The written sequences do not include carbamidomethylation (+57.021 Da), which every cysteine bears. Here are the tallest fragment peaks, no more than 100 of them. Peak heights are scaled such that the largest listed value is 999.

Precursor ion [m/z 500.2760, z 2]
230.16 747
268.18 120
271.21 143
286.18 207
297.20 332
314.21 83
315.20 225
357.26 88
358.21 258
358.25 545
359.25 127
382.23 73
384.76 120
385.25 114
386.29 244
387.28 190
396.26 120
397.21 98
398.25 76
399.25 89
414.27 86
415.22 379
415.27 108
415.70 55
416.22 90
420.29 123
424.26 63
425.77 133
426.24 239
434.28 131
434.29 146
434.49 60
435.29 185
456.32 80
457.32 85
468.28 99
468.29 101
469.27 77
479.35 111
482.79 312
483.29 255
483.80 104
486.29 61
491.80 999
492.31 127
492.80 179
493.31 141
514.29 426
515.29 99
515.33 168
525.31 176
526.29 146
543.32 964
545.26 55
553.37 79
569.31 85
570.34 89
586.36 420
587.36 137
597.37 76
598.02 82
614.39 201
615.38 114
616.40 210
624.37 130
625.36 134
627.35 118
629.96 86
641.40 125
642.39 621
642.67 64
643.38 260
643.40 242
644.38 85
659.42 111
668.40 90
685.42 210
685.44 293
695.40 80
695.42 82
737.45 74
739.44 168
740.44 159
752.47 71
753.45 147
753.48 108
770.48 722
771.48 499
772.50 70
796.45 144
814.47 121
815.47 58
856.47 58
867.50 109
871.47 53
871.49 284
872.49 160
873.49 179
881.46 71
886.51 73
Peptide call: KGEVEVKPN - 99%
Precursor mass error: -2.2 ppm | Share of listed intensity explained: 39% | Bond coverage: 8 of 8 | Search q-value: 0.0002 | Taxon: Saccharomyces cerevisiae | Order taken from the database: none
Identified fragments:
543.32  b5
230.16  y2
770.48  b7
642.39  b6
358.25  y3
586.36  y5
297.20  b3-H2O
685.44  y6
871.49  y8
315.20  b3
525.31  b5-H2O
872.49  y8 iso1
753.45  b7-NH3
796.45  y7-H2O
587.36  y5 iso1
625.36  b6-NH3
624.37  b6-H2O
359.25  y3 iso1
814.47  y7
396.26  b4-H2O
867.50  b8
668.40  y6-NH3
414.27  b4
457.32  y4
569.31  y5-NH3
752.47  b7-H2O
815.47  y7 iso1

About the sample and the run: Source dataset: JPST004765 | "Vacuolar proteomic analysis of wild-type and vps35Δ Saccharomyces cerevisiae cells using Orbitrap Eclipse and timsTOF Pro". Source species: Saccharomyces cerevisiae. Label-free proteomics of vacuoles isolated from wild-type and vps35Δ (retromer-deficient) Saccharomyces cerevisiae BY4741 cells harvested at stationary phase. The aim is to identify retromer cargoes that accumulate on vacuoles when retromer fails and that promote vacuolar membrane curvature linked to lipid droplet degradation. The sample: strain: BY4741; material: isolated vacuoles; genotype: wild type; time: stationary phase. Proteolysis was carried out with trypsin. Low-resolution MS/MS; allow 0.5 m/z on fragment masses.